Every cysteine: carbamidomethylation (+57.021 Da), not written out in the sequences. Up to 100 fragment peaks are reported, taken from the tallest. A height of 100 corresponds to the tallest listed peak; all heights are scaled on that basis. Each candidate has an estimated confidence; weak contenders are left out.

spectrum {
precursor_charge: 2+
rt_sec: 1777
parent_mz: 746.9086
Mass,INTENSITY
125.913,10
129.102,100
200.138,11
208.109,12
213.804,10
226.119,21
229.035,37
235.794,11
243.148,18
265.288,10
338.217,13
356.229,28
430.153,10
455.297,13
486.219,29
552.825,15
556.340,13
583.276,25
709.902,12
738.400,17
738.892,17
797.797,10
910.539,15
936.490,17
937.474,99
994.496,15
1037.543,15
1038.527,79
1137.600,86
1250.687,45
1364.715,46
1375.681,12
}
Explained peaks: 486.219 is y5, 583.276 is y6, 937.474 is y9, 1038.527 is y10, 1137.600 is y11, 1250.687 is y12, 1364.715 is y13, 243.148 is b2, 356.229 is b3, 455.297 is b4, 556.340 is b5, 910.539 is b8, 552.825 is b10++, 226.119 is b2-NH3, 338.217 is b3-H2O, 738.400 is p-NH3++
Ranked matches:
1. KNIVTPRTPPPSQ(+0.98)G [good]
Formula: C65H109N19O21; Matched intensity: 65%; Cleavages seen: 8 of 13; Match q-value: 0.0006; Protein match: Myelin basic protein (MBP, P02686); Location: 225-238; Protein's organism: Homo sapiens; Order not fixed by the main ion series: P6-T8, P11-G14

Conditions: The biological material was derived from Homo sapiens. Sample conditions: material: frontal cortex; clinical group: Alzheimer's disease. Proteins were proteolysed with Lys-N. Run on Orbitrap Eclipse, fragmented with HCD.